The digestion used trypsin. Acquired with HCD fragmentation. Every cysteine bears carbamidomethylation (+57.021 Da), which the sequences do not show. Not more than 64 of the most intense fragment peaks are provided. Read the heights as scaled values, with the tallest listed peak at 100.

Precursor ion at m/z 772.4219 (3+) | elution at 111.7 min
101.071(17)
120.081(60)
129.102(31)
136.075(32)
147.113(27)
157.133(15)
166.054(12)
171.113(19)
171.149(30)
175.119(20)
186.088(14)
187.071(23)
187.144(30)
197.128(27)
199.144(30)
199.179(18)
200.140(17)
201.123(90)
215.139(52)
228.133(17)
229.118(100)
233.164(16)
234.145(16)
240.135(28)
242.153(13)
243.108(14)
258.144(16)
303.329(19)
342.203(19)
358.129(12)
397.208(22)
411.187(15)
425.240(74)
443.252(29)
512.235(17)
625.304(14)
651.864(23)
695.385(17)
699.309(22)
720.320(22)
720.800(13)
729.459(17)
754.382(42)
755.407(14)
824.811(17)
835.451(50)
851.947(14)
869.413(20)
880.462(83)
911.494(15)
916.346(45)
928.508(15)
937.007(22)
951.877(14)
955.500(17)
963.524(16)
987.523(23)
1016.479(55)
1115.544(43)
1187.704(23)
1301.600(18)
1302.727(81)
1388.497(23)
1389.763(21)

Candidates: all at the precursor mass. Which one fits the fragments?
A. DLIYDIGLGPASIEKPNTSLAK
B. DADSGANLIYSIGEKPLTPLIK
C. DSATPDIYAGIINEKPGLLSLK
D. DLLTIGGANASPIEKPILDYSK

D, that is, DLLTIGGANASPIEKPILDYSK. Number of matched b and y ions: 4 for A, 3 for B, 1 for C and 16 for D.

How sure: very high, 99%
Interpreted peaks: y1 147.113, y2 234.145, y3 397.208, y4 512.235, y7 835.451, y11 1302.727, y11++ 651.864, y12 1389.763, y12++ 695.385, y16++ 851.947, y17++ 880.462, y18++ 937.007, y19++ 987.523, b2 229.118, b3 342.203, b4 443.252, y1-H2O 129.102, b4-H2O 425.240, a2 201.123, internal-IG 171.113, internal-AN 186.088, internal-LT-CO 187.144, internal-LT-H2O 197.128, internal-LT 215.139, internal-IGG 228.133, internal-EK-H2O 240.135, internal-GAN 243.108, internal-EK 258.144, Imm-Y 136.075